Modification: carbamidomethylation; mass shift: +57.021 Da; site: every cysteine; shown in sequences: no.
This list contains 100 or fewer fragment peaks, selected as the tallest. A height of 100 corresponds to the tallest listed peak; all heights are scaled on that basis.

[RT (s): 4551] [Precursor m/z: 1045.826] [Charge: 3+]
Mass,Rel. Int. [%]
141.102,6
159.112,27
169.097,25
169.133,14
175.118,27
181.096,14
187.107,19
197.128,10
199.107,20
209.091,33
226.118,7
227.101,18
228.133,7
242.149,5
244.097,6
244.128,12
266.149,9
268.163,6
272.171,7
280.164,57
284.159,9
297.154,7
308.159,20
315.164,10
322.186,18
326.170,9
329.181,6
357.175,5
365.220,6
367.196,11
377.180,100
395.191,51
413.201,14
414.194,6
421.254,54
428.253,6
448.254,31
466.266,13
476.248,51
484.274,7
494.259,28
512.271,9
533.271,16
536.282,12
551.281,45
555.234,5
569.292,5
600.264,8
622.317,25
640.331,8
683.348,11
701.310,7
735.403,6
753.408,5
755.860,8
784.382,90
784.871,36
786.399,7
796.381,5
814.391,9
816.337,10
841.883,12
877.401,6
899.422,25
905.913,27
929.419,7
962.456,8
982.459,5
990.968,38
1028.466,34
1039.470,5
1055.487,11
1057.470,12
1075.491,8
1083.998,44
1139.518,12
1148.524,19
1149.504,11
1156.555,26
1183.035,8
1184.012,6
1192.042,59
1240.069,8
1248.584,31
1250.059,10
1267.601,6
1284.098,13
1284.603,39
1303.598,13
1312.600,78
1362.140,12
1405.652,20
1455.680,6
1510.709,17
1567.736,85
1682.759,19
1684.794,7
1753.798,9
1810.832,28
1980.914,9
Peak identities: 1567.74 [y13], 1312.60 [y25(2+)], 1192.04 [y22(2+)], 421.25 [y3], 395.19 [b4-H2O], 551.28 [b6-H2O], 1084.00 [y20(2+)], 990.97 [y18(2+)], 1028.47 [y8], 209.09 [b2-H2O], 1248.58 [y23(2+)], 494.26 [b5-H2O], 1810.83 [y16], 175.12 [y1], 905.91 [y16(2+)], 159.11 [int(VS-CO)], 1156.56 [y9], 899.42 [y7], 169.10 [int(VS-H2O)], 622.32 [b7-H2O], 308.16 [b3-H2O], 199.11 [a2], 1405.65 [y27(2+)], 187.11 [int(VS)], 1682.76 [y14], 1148.52 [y21(2+)], 322.19 [y2], 227.10 [b2], 1510.71 [y12], 413.20 [b4], 169.13 [int(PV-CO)], 1303.60 [y25-H2O(2+)], 1284.10 [y24(2+)], 841.88 [y14(2+)], 536.28 [y4], 244.13 [int(SVG)], 1362.14 [y26(2+)], 683.35 [y5], 1055.49 [y19(2+)], 315.16 [int(SVGA)], 197.13 [int(PV)], 512.27 [b5], 326.17 [b3], 1753.80 [y15], 284.16 [int(PVS)], 266.15 [int(PVS-H2O)], 1980.91 [y18], 1075.49 [y20-NH3(2+)], 1240.07 [y23-NH3(2+)], 962.46 [y17(2+)], 640.33 [b7], 755.86 [y12(2+)], 1183.04 [y22-H2O(2+)], 226.12 [int(SVG-H2O)], 228.13 [int(VGA)], 484.27 [a5], 329.18 [int(GALS)], 877.40 [y15(2+)], 735.40 [b8-H2O], 1267.60 [y10-NH3], 357.18 [int(GEGL)], 569.29 [b6], 753.41 [b8], 242.15 [int(GAL)], 982.46 [y18-NH3(2+)]
Putative peptide: EPVSVGALSEGEGLGADGPEQKEDTFDVFR
Probability: 99%
PTMs: none; Formula: C135H207N35O51; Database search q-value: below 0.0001; Protein match: SURP and G-patch domain-containing protein 2 (Sugp2, Q8CH09); Species: Mus musculus; Order taken from the database: E1-P2, P19-Q21, D24-T25

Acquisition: The material is from Mus musculus. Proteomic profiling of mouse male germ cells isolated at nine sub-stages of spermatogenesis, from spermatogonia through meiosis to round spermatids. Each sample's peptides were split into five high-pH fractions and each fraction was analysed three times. The sample: material: male germ cells; time: round spermatids; fraction: fraction 1. Digestion of the proteins employed trypsin. Fragmentation by HCD; spectra measured on Q Exactive HF.